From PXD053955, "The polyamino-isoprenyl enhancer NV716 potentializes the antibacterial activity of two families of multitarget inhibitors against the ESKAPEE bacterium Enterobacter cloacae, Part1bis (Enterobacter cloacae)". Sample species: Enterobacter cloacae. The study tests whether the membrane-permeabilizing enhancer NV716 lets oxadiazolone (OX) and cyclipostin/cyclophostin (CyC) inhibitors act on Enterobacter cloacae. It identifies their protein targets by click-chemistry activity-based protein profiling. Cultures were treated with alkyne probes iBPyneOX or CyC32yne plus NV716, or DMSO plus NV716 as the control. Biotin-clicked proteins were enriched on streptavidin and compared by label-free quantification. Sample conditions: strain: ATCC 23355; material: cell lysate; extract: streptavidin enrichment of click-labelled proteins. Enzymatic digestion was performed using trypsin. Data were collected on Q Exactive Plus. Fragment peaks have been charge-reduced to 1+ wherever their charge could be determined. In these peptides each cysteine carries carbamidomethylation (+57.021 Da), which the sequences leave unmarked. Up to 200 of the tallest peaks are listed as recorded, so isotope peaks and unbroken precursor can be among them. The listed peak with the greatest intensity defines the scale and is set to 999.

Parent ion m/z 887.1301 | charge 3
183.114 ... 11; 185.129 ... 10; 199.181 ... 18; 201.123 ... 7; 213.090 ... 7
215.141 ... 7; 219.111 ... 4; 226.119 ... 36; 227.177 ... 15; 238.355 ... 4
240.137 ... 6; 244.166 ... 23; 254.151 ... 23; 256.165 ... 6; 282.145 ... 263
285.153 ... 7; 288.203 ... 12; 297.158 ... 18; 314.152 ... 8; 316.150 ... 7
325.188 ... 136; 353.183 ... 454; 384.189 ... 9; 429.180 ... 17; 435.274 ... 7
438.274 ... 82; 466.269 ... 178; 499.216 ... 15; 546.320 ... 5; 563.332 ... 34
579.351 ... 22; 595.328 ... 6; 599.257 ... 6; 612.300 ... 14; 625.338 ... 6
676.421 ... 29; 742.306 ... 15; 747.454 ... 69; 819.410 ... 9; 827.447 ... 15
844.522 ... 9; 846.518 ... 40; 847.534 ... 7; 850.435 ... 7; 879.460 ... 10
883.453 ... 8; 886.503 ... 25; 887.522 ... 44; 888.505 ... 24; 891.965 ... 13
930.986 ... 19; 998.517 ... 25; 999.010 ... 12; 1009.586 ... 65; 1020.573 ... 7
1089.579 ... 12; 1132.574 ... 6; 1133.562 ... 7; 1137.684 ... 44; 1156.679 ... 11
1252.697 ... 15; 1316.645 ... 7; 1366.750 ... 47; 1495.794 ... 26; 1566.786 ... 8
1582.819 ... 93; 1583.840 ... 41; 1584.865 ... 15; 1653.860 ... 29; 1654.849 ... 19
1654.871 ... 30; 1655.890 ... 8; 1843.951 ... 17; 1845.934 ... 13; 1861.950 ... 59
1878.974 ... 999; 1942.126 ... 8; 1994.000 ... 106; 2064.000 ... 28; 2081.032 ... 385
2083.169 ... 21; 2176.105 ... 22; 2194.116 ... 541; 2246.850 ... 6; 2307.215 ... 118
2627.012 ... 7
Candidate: [Gln->pyro-Glu]-QVAAILSDPQASENDKYVALQFLR
Match probability: 99%
Close rivals: nothing close
Molecular formula: C119H187N31O38
Precursor error: +1.2 ppm
Matched intensity: 88%
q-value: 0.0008
Species: Enterobacter cloacae
Measured neutral mass: 2658.368 Da
Order not fixed by the main ion series: Q1-A3, P9-Q10, L23-R24
Ions assigned: a2+ 183.114; int. AI 185.129; int. IL-CO 199.181; int. LS 201.123; int. PQ 226.119; int. IL 227.177; a3+ 254.151; int. AAI 256.165; b3+ 282.145; y2+ 288.203; int. PQA 297.158; int. LSD 316.150; a4+ 325.188; b4+ 353.183; int. PQAS 384.189; y3+ 435.274; a5+ 438.274; b5+ 466.269; y4+ 563.332; b6+ 579.351; y5+ 676.421; y6+ 747.454; y7+ 846.518; y16-H2O++ 930.986; y8+ 1009.586; y9+ 1137.684; y10+ 1252.697; y11+ 1366.750; y12+ 1495.794; y13+ 1582.819; y14+ 1653.860; y14+ M+1 1654.871; y16-NH3+ 1861.950; y16+ 1878.974; y17+ 1994.000; y18-NH3+ 2064.000; y18+ 2081.032; y19-H2O+ 2176.105; y19+ 2194.116; y20+ 2307.215